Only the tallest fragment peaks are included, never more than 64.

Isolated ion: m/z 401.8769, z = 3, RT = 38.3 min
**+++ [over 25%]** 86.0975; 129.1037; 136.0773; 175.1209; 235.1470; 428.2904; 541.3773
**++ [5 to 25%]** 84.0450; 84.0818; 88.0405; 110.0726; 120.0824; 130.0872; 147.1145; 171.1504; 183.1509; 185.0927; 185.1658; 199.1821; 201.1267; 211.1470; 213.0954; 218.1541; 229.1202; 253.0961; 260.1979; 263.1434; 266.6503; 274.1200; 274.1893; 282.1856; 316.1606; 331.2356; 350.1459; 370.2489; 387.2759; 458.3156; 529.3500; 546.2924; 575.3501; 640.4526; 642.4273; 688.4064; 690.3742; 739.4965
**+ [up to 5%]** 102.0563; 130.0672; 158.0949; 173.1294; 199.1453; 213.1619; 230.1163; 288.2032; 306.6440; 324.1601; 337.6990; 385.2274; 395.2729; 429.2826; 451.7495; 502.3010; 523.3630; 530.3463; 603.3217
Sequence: DWDLKEELR
Chance of being right: 0.60
Other candidates: none in contention
Observed mass: 1202.609 Da
Labelled peaks: immonium E-18 at 84.0450; immonium K-17 at 84.0818; immonium L/I at 86.0975; a1 at 88.0405; immonium E at 102.0563; y1-17 at 158.0949; y1 at 175.1209; a2 at 274.1200; y2 at 288.2032; y5^2+ at 337.6990; y6-18^2+ at 385.2274; y7^2+ at 451.7495; y4 at 546.2924

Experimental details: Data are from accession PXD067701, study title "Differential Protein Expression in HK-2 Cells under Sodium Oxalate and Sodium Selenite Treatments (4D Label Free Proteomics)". The sample was prepared from Homo sapiens. Experimental condition: strain: HK-2; material: cells. The peptides result from digestion with trypsin. Which instrument and fragmentation? Q Exactive and HCD.